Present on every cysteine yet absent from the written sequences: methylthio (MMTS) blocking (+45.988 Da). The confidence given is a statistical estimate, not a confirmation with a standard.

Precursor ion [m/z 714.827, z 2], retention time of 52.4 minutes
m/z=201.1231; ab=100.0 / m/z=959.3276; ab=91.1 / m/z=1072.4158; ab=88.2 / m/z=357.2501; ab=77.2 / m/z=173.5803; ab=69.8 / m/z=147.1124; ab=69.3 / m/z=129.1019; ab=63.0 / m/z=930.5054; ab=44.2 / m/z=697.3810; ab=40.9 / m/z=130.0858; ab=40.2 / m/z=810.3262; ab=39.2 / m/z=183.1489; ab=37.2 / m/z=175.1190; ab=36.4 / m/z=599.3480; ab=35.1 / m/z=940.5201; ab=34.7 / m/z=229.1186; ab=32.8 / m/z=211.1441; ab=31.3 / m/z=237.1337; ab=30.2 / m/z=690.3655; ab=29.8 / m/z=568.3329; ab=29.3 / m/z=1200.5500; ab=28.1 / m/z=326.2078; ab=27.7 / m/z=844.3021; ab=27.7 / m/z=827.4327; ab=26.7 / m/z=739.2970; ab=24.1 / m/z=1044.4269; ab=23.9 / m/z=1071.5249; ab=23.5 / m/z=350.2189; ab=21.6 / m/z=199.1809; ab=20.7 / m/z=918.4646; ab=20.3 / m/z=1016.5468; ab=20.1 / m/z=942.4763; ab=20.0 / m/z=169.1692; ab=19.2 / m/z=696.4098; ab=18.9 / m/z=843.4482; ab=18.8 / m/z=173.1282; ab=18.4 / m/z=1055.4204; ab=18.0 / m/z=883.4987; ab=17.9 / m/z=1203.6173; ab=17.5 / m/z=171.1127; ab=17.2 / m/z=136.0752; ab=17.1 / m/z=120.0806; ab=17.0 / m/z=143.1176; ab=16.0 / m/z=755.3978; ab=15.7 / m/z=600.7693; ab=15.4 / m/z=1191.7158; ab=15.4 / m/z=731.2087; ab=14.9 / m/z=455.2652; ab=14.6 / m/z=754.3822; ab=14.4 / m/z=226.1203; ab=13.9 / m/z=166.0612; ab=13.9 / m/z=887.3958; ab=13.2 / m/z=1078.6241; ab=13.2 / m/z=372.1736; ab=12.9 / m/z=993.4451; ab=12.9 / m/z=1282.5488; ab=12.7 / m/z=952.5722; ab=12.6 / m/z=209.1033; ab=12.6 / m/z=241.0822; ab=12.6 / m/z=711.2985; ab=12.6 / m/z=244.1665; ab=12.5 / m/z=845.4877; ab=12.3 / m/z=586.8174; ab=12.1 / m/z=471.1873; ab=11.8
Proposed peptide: DLEEDHACIPIK
Estimated confidence: 0.99
Mods: only the fixed ones; Calculated monoisotopic mass: 1427.6425 Da; Bond coverage: 7 of 11; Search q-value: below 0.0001; Source protein: Elongation factor 2 (Eef2, P58252); Protein's organism: Mus musculus
Peak labels: y_1 +K (147.1124), y_3 +PI (357.2501), y_6 +ACI (690.3655), y_7 +H (827.4327), y_10 +EED (1200.5500), y_10^2 (600.7693), b_2 +DL (229.1186), b_6 (739.2970), b_7 +A (810.3262), b_8 +C (959.3276), b_9 +I (1072.4158), b_11 +PI (1282.5488), y_1-18 (129.1019), y_1-17 (130.0858), a_2 (201.1231), a_6 (711.2985), int(HACI) (471.1873)

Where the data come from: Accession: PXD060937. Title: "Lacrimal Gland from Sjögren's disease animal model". This one is from Mus musculus. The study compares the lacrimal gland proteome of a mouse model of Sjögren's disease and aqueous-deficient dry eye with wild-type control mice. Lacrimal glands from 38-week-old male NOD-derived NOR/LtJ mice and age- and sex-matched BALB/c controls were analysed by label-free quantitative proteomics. The sample: material: lacrimal gland; strain: BALB/c; health: healthy control; time: 38 weeks of age; extract: urea lysate, S-Trap tryptic digest. Digestion was done with trypsin. Instrument used: Orbitrap Fusion ETD. Fragmentation used: HCD.